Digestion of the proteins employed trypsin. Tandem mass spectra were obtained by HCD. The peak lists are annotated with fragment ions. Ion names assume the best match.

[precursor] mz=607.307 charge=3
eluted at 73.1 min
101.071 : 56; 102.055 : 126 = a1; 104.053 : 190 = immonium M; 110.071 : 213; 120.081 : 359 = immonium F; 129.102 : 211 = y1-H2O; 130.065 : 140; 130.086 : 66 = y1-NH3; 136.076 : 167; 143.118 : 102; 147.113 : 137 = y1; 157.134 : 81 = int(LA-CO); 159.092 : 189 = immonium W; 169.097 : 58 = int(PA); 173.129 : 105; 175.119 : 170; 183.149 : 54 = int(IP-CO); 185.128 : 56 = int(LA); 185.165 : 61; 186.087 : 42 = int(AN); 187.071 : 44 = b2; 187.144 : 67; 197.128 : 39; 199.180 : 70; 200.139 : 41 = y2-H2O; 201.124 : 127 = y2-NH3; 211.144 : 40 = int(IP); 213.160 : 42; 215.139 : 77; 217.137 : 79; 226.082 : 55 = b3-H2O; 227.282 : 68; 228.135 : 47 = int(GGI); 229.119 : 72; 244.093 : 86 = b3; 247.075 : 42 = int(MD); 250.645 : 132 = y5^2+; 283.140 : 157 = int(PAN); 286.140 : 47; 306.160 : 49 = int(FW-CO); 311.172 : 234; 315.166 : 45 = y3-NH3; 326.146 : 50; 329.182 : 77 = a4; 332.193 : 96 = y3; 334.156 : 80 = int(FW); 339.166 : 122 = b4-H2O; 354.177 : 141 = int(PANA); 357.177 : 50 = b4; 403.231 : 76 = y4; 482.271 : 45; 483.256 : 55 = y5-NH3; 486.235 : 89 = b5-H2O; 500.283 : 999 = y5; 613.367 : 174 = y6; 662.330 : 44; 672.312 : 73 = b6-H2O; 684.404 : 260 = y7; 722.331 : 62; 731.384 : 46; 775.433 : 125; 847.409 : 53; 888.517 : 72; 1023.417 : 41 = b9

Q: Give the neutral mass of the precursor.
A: The neutral mass is 1818.899 Da, from (m/z − 1.00728) × 3.

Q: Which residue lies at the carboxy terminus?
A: Lysine, written K.

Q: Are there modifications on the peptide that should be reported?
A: No, there is none to report.

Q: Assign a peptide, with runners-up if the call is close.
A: EGGIFWMDSLAIPANAK (99%)

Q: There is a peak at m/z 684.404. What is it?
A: What appears at m/z 684.404 is y7, namely the last 7 residues (AIPANAK), charge 1+.